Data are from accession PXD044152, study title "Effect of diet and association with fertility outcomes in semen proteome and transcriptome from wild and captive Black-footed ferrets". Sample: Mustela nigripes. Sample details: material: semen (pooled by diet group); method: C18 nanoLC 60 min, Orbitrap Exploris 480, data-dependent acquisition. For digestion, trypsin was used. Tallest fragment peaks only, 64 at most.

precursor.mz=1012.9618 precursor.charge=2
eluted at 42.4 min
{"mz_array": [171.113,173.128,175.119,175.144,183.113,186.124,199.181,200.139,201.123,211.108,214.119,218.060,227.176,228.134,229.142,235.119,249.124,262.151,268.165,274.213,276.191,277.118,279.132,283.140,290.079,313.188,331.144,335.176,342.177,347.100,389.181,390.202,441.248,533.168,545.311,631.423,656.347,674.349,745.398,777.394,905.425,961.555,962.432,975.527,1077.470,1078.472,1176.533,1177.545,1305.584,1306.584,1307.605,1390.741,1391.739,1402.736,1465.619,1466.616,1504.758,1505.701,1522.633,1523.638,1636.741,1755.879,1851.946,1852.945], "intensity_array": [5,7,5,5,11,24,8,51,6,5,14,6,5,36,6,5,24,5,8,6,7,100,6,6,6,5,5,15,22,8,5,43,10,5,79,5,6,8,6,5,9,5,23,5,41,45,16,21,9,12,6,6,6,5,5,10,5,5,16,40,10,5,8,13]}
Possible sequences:
1. FELLGC[Carbamidomethyl]EVN[Deamidated]GC[Carbamidomethyl]AEPLGMK (confidence 99%)
Mods: carbamidomethylation on C6, deamidation on N9 and carbamidomethylation on C11
Intensity explained: 58%
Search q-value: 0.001
Order not fixed by the main ion series: F1-E2, P14-L15, G16-K18
Peak identities:
ion	m/z
y(3)	335.176
y(5)	545.311
y(6)	674.349
y(7)	745.398
y(8)	905.425
y(9)	962.432
y(10)	1077.470
y(11)	1176.533
y(12)	1305.584
y(13)	1465.619
y(14)	1522.633
b(2)	277.118
b(3)	390.202
y(6)-H2O	656.347
a(2)	249.124
internal-LG	171.113
internal-LL-CO	199.181
internal-GC[Carbamidomethyl]	218.060
internal-LL	227.176
internal-PLG	268.165
internal-C[Carbamidomethyl]E	290.079
internal-LGC[Carbamidomethyl]	331.144
internal-GC[Carbamidomethyl]E	347.100
y(10) isotope	1078.472
y(11) isotope	1177.545
y(12) isotope	1306.584